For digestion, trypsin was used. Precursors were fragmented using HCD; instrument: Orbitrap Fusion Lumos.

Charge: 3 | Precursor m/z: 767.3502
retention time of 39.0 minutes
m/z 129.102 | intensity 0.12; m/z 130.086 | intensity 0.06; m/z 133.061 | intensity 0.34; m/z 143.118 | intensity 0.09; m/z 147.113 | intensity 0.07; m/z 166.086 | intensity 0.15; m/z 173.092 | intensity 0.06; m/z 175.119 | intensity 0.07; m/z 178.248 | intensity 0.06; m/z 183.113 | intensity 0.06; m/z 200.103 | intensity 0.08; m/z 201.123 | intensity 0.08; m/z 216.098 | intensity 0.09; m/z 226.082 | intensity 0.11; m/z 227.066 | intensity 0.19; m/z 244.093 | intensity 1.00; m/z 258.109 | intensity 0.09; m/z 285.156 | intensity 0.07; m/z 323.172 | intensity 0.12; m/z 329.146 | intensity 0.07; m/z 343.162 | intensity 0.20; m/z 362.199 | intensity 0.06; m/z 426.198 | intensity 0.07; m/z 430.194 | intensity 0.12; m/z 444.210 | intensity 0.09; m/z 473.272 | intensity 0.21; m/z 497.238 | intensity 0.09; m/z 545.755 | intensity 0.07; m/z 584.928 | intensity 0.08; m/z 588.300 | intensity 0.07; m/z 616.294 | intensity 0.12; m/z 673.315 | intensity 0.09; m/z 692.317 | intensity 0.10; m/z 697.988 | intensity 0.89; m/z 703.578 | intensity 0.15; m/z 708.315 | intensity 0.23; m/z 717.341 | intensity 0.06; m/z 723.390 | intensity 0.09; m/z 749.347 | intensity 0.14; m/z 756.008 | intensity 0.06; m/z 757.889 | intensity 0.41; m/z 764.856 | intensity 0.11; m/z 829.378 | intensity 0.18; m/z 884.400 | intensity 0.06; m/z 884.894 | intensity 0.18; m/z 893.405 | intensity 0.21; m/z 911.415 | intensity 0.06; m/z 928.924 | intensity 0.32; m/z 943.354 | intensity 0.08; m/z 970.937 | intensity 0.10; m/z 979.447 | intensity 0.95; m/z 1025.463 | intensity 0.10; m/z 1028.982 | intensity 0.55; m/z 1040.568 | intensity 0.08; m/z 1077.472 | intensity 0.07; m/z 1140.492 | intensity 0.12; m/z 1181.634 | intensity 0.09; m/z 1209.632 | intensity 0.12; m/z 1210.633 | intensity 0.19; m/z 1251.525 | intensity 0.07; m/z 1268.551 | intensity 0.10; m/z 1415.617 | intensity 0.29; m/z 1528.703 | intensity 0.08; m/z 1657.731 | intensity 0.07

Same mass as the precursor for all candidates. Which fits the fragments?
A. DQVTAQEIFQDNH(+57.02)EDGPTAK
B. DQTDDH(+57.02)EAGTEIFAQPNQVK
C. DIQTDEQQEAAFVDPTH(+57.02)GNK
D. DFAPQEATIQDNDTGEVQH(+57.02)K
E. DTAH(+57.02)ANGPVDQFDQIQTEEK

The answer is A. Looking at matched b and y ions, we get 22 for A, 4 for B, 2 for C, 2 for D and 2 for E.

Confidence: 85%
Peaks accounted for: y1-H2O 129.102, y1-NH3 130.086, y1 147.113, int. TA 173.092, int. AQ 200.103, y2-NH3 201.123, a2 216.098, b2-H2O 226.082, b2-NH3 227.066, b2 244.093, int. QE 258.109, int. AQE 329.146, b3 343.162, b4-H2O 426.198, int. TAQE 430.194, b4 444.210, y5 473.272, b5-H2O 497.238, y6 588.300, y12(2+) 708.315, y7 717.341, y13(2+) 764.856, y14(2+) 829.378, y15-H2O(2+) 884.400, y15-NH3(2+) 884.894, y15(2+) 893.405, y8 911.415, y16(2+) 928.924, y17-NH3(2+) 970.937, y17(2+) 979.447, y9 1025.463, y18(2+) 1028.982, b19(2+) 1077.472, y10 1140.492, y11-NH3 1251.525, y11 1268.551, y12 1415.617, y13 1528.703, y14 1657.731